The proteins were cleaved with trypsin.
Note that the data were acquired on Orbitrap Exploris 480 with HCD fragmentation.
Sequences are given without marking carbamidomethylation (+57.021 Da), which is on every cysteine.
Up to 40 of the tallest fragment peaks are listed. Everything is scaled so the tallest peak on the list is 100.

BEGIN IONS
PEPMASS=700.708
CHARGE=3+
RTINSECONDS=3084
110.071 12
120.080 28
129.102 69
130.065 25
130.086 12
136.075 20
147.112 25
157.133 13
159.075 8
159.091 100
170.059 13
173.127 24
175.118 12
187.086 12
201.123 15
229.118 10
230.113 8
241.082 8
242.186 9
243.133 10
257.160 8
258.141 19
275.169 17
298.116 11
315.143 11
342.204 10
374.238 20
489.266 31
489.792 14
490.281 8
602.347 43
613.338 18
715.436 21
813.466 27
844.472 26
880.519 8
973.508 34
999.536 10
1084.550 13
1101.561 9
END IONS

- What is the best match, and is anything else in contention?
  LKELESLWQEEILDVQK
Probability: 99%

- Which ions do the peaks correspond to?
  y1 +K 147.11, y2 +Q 275.17, y3 +V 374.24, y4 +D 489.27, y5 +L 602.35, y6 +I 715.44, y7 +E 844.47, y8 +E 973.51, y9 +Q 1101.56, b2 +LK 242.19, b7 813.47, b8 +W 999.54, y1-H2O 129.10, y1-NH3 130.09, y2-H2O 257.16, y2-NH3 258.14, y9-NH3 1084.55, int SL-CO 173.13, int SL 201.12, int LD 229.12, int EL 243.13, int WQ 315.14, imm. W 159.09